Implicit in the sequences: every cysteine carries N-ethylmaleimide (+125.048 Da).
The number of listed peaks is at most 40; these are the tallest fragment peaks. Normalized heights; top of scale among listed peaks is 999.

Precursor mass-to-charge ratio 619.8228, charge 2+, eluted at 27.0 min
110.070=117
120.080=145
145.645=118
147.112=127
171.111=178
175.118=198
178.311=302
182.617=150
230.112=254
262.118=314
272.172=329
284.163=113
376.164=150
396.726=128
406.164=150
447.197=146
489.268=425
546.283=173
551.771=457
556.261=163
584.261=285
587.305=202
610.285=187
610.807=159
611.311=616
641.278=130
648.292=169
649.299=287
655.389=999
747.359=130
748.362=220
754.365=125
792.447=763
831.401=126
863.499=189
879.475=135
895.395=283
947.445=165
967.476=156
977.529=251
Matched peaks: {"175.118": "y1", "272.172": "y2", "655.389": "y6", "792.447": "y7", "396.726": "y7++", "977.529": "y9", "489.268": "y9++", "546.283": "y10++", "262.118": "b2", "376.164": "b3", "447.197": "b4", "584.261": "b5", "641.278": "b6", "754.365": "b7", "967.476": "b9", "556.261": "a5", "611.311": "prec-NH3++", "171.111": "int GI", "110.070": "imm. H", "120.080": "imm. F"}
Best candidate: FNNAHGINVPR
Posterior probability: 0.99
Chemical formula: C54H83N19O15 | Monoisotopic mass: 1237.6316 Da | Precursor error: -0.4 ppm | Explained intensity: 60% | Bonds covered: 9 of 10 | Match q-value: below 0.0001 | Stretches of unproven order: N8-V9

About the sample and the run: The study covers Yarrowia lipolytica and Rhodotorula toruloides. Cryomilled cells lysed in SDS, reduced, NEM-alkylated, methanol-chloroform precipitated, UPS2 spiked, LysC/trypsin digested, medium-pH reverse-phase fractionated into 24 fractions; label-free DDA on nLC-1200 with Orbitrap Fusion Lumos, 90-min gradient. The sample: strain: IFO0880; material: cells; method: label-free data-dependent acquisition, Orbitrap Fusion Lumos. Peptides were produced with trypsin as the protease. Fragmentation by HCD.